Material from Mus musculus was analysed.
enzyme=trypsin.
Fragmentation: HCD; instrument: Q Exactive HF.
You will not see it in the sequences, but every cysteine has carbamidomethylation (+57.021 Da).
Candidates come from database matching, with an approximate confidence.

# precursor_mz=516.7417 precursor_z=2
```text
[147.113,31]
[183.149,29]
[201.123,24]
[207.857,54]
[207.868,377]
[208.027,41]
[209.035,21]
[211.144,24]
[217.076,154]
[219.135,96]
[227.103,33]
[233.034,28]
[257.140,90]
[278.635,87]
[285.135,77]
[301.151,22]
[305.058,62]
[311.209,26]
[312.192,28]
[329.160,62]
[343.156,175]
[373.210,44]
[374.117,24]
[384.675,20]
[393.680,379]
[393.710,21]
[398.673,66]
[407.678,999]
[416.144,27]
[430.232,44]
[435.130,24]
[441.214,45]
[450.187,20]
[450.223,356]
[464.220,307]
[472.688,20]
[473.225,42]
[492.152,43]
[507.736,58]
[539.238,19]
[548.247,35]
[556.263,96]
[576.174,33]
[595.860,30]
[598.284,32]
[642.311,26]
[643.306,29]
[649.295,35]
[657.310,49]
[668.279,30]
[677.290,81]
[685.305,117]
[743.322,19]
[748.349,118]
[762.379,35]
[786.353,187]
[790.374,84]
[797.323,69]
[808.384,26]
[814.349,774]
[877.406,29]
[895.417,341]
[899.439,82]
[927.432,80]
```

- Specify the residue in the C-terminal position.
  Serine, S.

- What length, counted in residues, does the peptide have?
  The peptide has 8 residues.

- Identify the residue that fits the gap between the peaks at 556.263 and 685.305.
  The residue matching the gap of 129.042 is glutamate (E), residue mass 129.043.

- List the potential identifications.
  HFRDEELS (99%)

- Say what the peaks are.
  y2-H2O 201.123 | y2 219.135 | a2 257.140 | b4++ 278.635 | b2 285.135 | b5++ 343.156 | internal DEE 374.117 | b6-H2O++ 398.673 | b6++ 407.678 | b7++ 464.220 | precursor-H2O++ 507.736 | b4-NH3 539.238 | internal FRDE 548.247 | b4 556.263 | a5 657.310 | b5-NH3 668.279 | b5 685.305 | y6 748.349 | a6 786.353 | b6-NH3 797.323 | b6 814.349 | y7-H2O 877.406 | y7 895.417 | a7 899.439 | b7 927.432

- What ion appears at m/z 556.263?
  At m/z 556.263 the ion is b4, which denotes the first 4 residues (HFRD), charge 1+.

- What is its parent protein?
  Serine protease inhibitor A3K (Serpina3k, P07759), residues 252 to 259; number of other genes with the same peptide: 1.

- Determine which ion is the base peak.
  m/z 407.678 is b6++: the first 6 residues (HFRDEE), charge 2+.